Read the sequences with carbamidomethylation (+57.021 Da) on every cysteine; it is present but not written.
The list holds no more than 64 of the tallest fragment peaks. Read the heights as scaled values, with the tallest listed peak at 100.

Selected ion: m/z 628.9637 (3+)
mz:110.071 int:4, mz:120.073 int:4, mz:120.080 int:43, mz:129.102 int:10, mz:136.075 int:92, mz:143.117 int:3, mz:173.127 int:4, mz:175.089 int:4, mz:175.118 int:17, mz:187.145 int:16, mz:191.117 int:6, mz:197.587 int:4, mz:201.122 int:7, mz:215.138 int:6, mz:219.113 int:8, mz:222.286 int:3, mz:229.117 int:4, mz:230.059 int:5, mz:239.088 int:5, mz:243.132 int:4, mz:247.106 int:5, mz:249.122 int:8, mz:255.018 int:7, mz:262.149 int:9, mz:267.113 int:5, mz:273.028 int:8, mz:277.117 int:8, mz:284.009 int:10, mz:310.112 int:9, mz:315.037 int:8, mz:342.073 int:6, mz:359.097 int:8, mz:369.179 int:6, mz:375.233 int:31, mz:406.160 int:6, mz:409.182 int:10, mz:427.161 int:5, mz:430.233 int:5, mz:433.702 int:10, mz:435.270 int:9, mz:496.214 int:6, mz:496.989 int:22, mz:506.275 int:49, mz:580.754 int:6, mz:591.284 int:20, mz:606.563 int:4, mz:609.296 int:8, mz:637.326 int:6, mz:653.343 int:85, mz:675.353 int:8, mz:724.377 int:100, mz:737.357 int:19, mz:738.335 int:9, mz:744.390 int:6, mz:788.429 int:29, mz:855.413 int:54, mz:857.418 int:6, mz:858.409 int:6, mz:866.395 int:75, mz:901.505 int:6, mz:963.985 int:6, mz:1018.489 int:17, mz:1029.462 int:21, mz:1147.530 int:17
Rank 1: DGHVSLQEYMAFMISR selected as M+1
Reliability: 0.90
Modifications: none | Monoisotopic mass: 1882.8706 Da | Cleavages seen: 13 of 15 | Protein match: Spectrin alpha chain, non-erythrocytic 1 (SPTAN1, Q13813) | Residues: 2383-2398 | Organism: Homo sapiens | Stretches of unproven order: D1-H3
Marked peaks: 110.071 [imm. H], 120.080 [imm. F], 136.075 [imm. Y], 173.127 [internal SL-CO], 175.118 [y1], 191.117 [internal AF-CO], 201.122 [internal SL], 219.113 [internal AF], 262.149 [y2], 310.112 [b3], 369.179 [b7++], 375.233 [y3], 409.182 [b4], 433.702 [b8++], 496.214 [b5], 506.275 [y4], 580.754 [b10++], 591.284 [b6-H2O], 609.296 [b6], 653.343 [y5], 724.377 [y6], 737.357 [b7], 855.413 [y7], 866.395 [b8], 1018.489 [y8], 1029.462 [b9], 1147.530 [y9]

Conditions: Material from Homo sapiens was analysed. Proteins were subjected to digestion with trypsin. The spectra were recorded with HCD fragmentation.